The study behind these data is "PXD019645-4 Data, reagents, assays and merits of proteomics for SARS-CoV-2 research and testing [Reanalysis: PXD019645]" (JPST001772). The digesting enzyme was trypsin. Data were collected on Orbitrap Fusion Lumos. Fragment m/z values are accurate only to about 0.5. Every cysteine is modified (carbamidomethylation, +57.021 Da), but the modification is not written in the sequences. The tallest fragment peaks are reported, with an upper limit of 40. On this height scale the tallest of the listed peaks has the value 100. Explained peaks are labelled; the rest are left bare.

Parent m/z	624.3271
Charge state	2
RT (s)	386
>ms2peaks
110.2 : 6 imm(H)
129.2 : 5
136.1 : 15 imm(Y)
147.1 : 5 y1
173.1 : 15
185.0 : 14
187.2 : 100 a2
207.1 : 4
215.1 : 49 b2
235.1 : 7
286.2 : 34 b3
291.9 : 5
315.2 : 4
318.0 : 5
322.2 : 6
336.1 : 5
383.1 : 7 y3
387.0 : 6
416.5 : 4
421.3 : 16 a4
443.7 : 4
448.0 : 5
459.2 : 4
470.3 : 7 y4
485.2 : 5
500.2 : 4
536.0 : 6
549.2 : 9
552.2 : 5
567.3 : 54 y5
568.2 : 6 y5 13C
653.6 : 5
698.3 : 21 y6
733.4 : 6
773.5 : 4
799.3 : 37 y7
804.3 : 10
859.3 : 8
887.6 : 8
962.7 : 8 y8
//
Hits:
1) TLAYTMPSHVK - 0.99
Elemental formula: C56H90N14O16S | Calculated monoisotopic mass: 1246.6380 Da | Bonds covered: 8 of 10 | Neutral mass: 1246.640 Da